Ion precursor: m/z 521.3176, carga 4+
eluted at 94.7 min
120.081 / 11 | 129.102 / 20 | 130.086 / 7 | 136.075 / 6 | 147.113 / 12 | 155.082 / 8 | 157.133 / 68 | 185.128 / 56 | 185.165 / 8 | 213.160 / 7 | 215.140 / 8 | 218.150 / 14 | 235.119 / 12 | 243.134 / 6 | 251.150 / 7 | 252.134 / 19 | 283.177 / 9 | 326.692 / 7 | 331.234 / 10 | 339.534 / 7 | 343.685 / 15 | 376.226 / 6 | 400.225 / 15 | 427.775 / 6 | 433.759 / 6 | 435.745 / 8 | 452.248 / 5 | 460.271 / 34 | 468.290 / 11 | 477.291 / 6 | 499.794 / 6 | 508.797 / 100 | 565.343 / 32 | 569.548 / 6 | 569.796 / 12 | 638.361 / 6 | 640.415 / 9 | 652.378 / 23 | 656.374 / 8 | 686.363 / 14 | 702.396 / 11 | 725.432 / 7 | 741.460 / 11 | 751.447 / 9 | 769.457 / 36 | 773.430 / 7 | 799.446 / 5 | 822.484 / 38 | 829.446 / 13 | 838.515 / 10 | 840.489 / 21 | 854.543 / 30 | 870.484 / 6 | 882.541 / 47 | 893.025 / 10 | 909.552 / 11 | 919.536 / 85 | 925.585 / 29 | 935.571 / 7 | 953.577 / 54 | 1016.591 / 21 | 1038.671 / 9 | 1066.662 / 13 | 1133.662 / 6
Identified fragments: 147.113 is y(1) +K; 218.150 is y(2) +A; 331.234 is y(3) +I; 468.290 is y(4) +H; 565.343 is y(5) +P; 283.177 is y(5)²⁺; 652.378 is y(6) +S; 326.692 is y(6)²⁺; 822.484 is y(8) +GI; 919.536 is y(9) +P; 460.271 is y(9)²⁺; 1016.591 is y(10) +P; 508.797 is y(10)²⁺; 339.534 is y(10)³⁺; 893.025 is y(17)²⁺; 185.128 is b(2) +IA; 953.577 is b(9); 477.291 is b(9)²⁺; 1066.662 is b(10) +I; 129.102 is y(1)-H2O; 130.086 is y(1)-NH3; 499.794 is y(10)-H2O²⁺; 935.571 is b(9)-H2O; 157.133 is a(2); 925.585 is a(9); 1038.671 is a(10); 155.082 is internal PG; 215.140 is internal TI; 235.119 is internal PH; 243.134 is internal LE; 251.150 is internal HI; 252.134 is internal PPG; 452.248 is internal PPGIS
Interpretation: IALEGLRVTIPPGISPHIAK - very strong
Calculated mass: 2081.2361 Da
Explained intensity: 67%
Cleavages seen: 12 of 19
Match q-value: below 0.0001
Species: Trichoplusia ni
Neutral mass: 2081.241 Da

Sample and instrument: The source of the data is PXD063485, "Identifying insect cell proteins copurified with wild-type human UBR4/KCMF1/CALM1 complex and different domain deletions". Source organism: Trichoplusia ni. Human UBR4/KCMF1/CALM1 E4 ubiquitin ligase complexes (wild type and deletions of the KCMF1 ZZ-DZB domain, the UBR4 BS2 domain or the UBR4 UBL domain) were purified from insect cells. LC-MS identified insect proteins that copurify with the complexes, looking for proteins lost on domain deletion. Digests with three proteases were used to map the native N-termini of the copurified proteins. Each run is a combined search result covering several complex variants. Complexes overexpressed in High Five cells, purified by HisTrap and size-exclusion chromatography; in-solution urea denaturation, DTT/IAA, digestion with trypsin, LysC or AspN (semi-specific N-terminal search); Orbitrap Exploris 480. Sample details: strain: High Five cells; material: purified recombinant human UBR4/KCMF1/CALM1 complex with copurified insect proteins; extract: HisTrap affinity and size-exclusion purification. Enzyme used for proteolysis: trypsin. Precursors were fragmented using HCD; instrument: Orbitrap Exploris 480.